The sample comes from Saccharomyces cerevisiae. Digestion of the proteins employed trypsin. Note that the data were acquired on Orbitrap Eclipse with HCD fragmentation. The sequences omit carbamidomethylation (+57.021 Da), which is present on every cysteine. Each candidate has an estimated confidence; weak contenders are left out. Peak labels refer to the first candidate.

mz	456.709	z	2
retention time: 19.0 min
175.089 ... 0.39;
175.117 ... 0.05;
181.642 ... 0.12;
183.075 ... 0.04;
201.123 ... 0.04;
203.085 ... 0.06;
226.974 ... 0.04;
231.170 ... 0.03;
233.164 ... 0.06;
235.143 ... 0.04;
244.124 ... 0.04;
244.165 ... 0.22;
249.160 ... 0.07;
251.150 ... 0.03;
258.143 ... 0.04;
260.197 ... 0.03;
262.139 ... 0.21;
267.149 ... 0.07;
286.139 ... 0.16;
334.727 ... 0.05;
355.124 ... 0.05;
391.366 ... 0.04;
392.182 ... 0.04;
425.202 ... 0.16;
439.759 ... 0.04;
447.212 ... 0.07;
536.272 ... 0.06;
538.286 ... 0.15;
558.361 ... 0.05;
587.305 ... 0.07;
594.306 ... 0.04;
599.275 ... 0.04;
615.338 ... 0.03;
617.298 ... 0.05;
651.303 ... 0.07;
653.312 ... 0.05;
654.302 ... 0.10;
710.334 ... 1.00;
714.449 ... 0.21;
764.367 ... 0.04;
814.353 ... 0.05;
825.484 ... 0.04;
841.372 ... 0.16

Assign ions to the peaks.
262.14: y2
425.20: y3
538.29: y4
653.31: y5
710.33: y6
841.37: y7
203.09: b2
175.09: a2
286.14: internal GDL
392.18: internal DLY

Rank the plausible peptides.
AMGDLYDK
Reliability: near certain

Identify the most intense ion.
The signal at m/z 710.334 corresponds to y6, namely the last 6 residues (GDLYDK), charge 1+.

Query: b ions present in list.
b2.